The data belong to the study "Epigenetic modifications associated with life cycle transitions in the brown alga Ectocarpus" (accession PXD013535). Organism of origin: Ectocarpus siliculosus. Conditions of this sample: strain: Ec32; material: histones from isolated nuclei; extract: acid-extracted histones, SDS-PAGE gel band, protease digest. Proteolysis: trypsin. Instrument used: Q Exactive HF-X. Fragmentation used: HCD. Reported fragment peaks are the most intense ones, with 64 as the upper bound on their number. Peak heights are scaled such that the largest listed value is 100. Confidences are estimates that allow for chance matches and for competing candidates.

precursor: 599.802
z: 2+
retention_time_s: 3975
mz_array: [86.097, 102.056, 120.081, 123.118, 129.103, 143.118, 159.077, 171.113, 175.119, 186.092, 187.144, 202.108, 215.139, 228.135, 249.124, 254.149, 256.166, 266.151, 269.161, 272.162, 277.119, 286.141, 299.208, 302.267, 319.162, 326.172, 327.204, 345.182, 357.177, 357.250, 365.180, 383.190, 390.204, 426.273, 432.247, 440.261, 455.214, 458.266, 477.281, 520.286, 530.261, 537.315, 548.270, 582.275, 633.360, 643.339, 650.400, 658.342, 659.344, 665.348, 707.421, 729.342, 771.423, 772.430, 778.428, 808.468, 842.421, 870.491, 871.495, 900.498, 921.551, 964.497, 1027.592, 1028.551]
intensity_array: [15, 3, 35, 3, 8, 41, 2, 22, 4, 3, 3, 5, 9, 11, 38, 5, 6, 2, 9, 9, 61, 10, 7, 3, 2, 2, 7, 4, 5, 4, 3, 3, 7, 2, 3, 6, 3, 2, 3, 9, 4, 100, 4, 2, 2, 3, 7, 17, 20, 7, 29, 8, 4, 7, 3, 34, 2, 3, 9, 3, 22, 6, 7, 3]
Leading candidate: AVDAIFM[+15.9949]M[+15.9949]LR
Certainty: 99%
Elemental formula: C52H87N13O15S2; Monoisotopic mass: 1197.5886 Da; Matched intensity: 23%; Bonds covered: 6 of 9; Protein: Obg-like ATPase 1 (OLA1, D8LSE9); Measured neutral mass: 1197.589 Da
Peak assignments: y1 at 175.12, y4 at 582.28, y5 at 729.34, y6 at 842.42, b2 at 171.11, b3 at 286.14, b4 at 357.18, y5-CH4SO at 665.35, y6-CH4SO at 778.43, y8-CH4SO at 964.50, a2 at 143.12, imm(L/I) at 86.10, imm(F) at 120.08